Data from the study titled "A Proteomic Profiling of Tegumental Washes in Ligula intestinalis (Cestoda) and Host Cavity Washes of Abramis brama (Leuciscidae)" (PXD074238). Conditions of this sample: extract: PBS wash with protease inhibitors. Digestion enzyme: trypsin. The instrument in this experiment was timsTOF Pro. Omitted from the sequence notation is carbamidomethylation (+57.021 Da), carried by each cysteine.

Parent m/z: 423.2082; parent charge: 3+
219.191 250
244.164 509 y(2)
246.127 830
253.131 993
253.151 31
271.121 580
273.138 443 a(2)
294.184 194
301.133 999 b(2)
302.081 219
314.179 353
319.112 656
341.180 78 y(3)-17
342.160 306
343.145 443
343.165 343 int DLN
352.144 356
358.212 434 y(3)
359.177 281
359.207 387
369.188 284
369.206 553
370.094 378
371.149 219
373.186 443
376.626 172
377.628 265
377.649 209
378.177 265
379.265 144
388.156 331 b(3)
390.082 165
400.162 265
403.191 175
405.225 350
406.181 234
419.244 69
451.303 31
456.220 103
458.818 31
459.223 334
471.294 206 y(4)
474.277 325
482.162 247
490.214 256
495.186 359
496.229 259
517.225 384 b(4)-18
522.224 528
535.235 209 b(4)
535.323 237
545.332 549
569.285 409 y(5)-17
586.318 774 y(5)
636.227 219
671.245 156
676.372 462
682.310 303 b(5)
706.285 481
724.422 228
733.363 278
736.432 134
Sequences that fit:
1. YHSFFDLNPK, firm, 99%
Chemical formula: C61H82N14O16 | Matched intensity: 26% | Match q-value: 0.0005 | Observed mass: 1266.603 Da | Stretches of unproven order: Y1-H2, P9-K10